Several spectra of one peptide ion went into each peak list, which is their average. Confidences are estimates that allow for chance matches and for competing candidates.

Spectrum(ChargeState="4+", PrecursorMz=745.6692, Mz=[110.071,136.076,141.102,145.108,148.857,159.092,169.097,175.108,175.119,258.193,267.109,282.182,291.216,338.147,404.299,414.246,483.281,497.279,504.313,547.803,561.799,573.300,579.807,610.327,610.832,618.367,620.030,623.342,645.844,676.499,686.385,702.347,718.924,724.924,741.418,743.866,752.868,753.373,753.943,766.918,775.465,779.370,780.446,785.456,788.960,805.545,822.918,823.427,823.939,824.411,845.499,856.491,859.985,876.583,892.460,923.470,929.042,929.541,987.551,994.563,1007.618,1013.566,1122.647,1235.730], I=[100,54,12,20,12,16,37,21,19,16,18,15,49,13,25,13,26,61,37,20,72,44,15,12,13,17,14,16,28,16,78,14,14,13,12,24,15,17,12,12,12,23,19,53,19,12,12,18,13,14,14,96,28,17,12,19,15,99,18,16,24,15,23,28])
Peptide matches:
- [+144.1021]-LEGELVAHEPAIQNVLDMAEK[+144.1021]LK[+144.1021] (very strong)
Mods: an iTRAQ 4-plex tag on the N-terminus, an iTRAQ 4-plex tag on K21 and an iTRAQ 4-plex tag on K23
Formula: C124[13C]9H223N32[15N]3O39S
Intensity explained: 64%
Order taken from the database: E2-E4
Peak identities:
ion	m/z
y1	291.216
y2	404.299
y3	676.499
y4	805.545
y5	876.583
y6	1007.618
y6^2	504.313
y7	1122.647
y8	1235.730
y8^2	618.367
y10^2	724.924
y11^2	788.960
y12^2	845.499
y14^3	620.030
b1	258.193
b4	573.300
b5	686.385
b6	785.456
b7	856.491
b8^2	497.279
b9^2	561.799
b10^2	610.327
b11^2	645.844
b14^2	823.427
y11-17^2	780.446
parent-17^4	741.418
int(PA-28)	141.102
int(PA)	169.097
int(HE)	267.109
int(PAI)	282.182
int(AHE)	338.147
H immonium	110.071
whole tag	145.108
b10^2+i	610.832
b14^2+i	823.939

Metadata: Material from Plasmodium falciparum was analysed. Fragmentation type: HCD.